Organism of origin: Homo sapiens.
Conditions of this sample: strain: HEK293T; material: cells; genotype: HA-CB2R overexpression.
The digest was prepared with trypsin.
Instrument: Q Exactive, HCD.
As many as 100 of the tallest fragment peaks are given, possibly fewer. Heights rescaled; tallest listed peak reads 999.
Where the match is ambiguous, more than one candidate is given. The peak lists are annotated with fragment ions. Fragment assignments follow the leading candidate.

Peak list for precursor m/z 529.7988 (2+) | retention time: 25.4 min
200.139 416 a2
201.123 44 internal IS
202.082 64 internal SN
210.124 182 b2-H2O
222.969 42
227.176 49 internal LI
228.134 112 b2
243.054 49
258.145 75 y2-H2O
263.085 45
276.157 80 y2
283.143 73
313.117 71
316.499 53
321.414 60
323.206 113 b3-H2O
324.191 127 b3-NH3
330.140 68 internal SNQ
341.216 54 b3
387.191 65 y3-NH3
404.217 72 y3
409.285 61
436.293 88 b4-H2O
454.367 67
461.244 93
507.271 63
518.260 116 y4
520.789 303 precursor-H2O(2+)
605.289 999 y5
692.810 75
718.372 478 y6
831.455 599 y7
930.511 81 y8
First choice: QVLISNQEK
Assignment confidence: confident, 99%
PTMs: none | Elemental formula: C45H79N13O16 | Precursor mass error: +5.9 ppm | Share of listed intensity explained: 85% | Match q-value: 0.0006 | Source protein: Importin-7 (IPO7, O95373) | Protein positions: 522-530 | Organism: Homo sapiens | Observed mass: 1057.583 Da | Order not shown by the fragments: E8-K9